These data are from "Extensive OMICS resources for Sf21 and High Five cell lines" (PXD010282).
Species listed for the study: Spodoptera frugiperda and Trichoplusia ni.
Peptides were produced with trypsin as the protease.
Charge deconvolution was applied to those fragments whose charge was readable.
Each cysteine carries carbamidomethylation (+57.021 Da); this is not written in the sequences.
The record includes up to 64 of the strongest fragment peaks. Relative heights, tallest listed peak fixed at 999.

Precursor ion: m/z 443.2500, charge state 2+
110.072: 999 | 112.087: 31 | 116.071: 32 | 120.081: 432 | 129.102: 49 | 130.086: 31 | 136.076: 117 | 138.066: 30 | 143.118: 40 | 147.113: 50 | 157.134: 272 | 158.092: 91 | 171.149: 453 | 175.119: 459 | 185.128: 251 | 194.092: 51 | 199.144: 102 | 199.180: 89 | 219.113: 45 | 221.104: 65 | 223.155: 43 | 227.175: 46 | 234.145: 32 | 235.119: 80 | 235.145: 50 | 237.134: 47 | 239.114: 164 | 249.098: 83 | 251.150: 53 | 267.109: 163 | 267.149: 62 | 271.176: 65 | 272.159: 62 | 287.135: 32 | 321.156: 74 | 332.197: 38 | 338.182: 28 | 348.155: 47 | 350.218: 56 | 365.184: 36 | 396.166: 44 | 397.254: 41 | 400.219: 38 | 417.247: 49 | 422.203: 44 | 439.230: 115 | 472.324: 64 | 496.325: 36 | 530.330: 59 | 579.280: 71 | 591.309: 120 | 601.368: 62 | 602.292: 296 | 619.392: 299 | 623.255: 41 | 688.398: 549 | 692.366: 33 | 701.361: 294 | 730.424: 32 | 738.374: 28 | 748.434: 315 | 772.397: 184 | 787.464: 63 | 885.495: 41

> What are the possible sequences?
HEFALLR
Conf.: 98%

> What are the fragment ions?
y1 175.12, y4 472.32, y5 619.39, y6 748.43, b2 267.11, y1-NH3 158.09, y2-NH3 271.18, y6-H2O 730.42, b2-H2O 249.10, b3-H2O 396.17, a2 239.11, precursor 885.50, internal AL-CO 157.13, internal AL 185.13, internal LL-CO 199.18, internal FA 219.11, internal LL 227.18, internal FAL 332.20, internal EFA 348.16, imm. H 110.07, imm. R-NH3 112.09, imm. F 120.08